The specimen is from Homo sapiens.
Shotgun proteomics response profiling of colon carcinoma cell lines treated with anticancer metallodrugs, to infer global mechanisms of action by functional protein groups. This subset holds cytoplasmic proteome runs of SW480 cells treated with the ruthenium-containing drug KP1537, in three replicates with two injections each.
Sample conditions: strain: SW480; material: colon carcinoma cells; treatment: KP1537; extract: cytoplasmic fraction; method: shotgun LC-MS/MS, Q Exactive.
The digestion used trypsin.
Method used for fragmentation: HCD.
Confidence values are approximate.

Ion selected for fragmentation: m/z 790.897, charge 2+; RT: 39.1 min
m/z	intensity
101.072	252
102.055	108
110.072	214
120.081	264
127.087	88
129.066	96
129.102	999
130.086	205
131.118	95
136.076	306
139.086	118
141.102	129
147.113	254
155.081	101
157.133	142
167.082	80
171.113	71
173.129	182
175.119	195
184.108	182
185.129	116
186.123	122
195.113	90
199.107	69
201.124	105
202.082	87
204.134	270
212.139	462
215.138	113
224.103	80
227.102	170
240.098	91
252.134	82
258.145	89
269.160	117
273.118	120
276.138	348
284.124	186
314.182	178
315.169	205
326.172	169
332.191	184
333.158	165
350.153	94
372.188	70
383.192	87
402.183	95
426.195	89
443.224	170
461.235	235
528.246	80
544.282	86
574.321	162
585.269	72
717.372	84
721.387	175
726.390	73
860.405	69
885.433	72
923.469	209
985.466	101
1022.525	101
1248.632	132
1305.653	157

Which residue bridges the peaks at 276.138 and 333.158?
A gap of 57.020 fits glycine (G), residue mass 57.021.

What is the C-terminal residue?
The residue is lysine (K).

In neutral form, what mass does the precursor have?
Using (m/z − 1.00728) × 2, the mass is 1579.779 Da.

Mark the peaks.
immonium Q at 101.072 | immonium E at 102.055 | immonium F at 120.081 | y1-H2O at 129.102 | y1-NH3 at 130.086 | y1 at 147.113 | y2-H2O at 186.123 | y2 at 204.134 | b2-CH4SO at 212.139 | b3-CH4SO at 269.160 | b2 at 276.138 | internal GPE at 284.124 | y3-H2O at 314.182 | y3-NH3 at 315.169 | internal PEV at 326.172 | y3 at 332.191 | b3 at 333.158 | internal MAF at 350.153 | internal GPEV at 383.192 | y4-H2O at 443.224 | y4 at 461.235 | internal PEVMA at 528.246 | y5 at 574.321 | y13 2+ at 717.372 | y6 at 721.387 | b8 at 860.405 | y8 at 923.469 | y9 at 1022.525 | y11 at 1248.632 | y12 at 1305.653

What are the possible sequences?
  M(+15.99)KGPEVMAFIEQGK	0.99

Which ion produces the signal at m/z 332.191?
You are looking at y3 at m/z 332.191, which corresponds to the last 3 residues (QGK), charge 1+.

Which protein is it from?
Tyrosine-protein kinase ZAP-70 (ZAP70, P43403), residues 543 to 556.

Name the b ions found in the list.
b2, b3 and b8.